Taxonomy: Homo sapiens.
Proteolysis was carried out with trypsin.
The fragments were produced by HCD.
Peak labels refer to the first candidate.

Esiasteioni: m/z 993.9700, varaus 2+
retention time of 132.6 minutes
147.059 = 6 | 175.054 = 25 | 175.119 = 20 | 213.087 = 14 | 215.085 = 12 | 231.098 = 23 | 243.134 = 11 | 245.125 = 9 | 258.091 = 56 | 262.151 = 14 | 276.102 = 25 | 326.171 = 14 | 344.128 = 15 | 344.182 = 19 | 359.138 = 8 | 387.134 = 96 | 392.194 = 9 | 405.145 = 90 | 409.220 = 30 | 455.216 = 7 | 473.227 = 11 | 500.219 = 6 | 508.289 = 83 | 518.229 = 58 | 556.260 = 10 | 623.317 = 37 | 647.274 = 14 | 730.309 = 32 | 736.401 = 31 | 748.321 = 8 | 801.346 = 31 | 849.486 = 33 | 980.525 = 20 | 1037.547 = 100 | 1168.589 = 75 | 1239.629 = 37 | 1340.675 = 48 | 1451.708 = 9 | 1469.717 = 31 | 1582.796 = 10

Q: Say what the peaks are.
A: a1 (147.059) | b1 (175.054) | y1 (175.119) | internal TE-H2O (213.087) | internal TE (231.098) | internal EL (243.134) | y2-NH3 (245.125) | b2-H2O (258.091) | y2 (262.151) | b2 (276.102) | internal TEL-H2O (326.171) | internal TEL (344.182) | b3-H2O (387.134) | y3-NH3 (392.194) | b3 (405.145) | y3 (409.220) | internal TELE (473.227) | b4-H2O (500.219) | y4 (508.289) | b4 (518.229) | y5 (623.317) | b5 (647.274) | b6-H2O (730.309) | y6 (736.401) | b6 (748.321) | b7-H2O (801.346) | y7 (849.486) | y8 (980.525) | y9 (1037.547) | y10 (1168.589) | y11 (1239.629) | y12 (1340.675) | y13-H2O (1451.708) | y13 (1469.717) | y14 (1582.796)

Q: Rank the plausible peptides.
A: [+43.0058]-MTELETAMGMIIDVFSR
Certainty: 99%